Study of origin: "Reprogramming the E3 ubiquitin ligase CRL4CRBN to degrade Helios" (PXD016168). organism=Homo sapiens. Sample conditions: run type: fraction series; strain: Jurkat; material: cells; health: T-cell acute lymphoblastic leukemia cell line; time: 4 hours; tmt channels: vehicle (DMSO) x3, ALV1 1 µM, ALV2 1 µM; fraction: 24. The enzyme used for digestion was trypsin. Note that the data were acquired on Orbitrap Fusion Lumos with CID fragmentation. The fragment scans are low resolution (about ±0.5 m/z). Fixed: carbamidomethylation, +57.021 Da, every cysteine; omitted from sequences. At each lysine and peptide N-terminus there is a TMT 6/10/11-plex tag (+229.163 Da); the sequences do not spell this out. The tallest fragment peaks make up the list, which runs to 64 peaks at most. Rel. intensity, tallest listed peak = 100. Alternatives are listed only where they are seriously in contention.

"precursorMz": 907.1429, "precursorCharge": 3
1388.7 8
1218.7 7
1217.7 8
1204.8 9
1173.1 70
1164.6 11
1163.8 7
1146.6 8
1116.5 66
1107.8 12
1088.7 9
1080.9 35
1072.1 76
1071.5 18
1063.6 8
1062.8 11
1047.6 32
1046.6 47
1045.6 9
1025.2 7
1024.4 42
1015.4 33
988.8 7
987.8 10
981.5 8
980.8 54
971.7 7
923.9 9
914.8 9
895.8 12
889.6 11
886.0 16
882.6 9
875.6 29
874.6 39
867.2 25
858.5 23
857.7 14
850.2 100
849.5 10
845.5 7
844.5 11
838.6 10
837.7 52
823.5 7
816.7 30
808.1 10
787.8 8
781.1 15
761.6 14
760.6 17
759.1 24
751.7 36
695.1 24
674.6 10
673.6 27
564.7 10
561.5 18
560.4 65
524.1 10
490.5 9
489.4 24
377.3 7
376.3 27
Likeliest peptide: PHGTMEYTAGNQDTLNSIALK
Certainty: 99%
Modifications: only the fixed ones | Molecular formula: C112[13C]8H193N29[15N]2O38S | Calculated mass: 2718.4053 Da | Explained intensity: 58% | Backbone bonds with an ion: 13 of 20 | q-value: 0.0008 | Observed mass: 2718.407 Da | Stretches of unproven order: P1-Y7, G10-N11
Annotated peaks: y1+ (376.3); y2+ (489.4); y2+ isotope (490.5); y3+ (560.4); y3+ isotope (561.5); y4+ (673.6); y4+ isotope (674.6); b11++ (695.1); y12++ (751.7); b12++ (759.1); y5+ (760.6); y13++ (787.8); b13++ (816.7); y14++ (837.7); b14++ (867.2); y6+ (874.6); b15++ (923.9); b16-H2O++ (971.7); b16++ (980.8); y7+ (987.8); y7+ isotope (988.8); b17++ (1024.4); b7+ (1045.6); b18-H2O++ (1071.5); b18++ (1080.9); y8+ (1088.7); b19++ (1116.5); b8+ (1146.6); b20-H2O++ (1163.8); b20++ (1173.1); b9+ (1217.7); b9+ isotope (1218.7); b11+ (1388.7)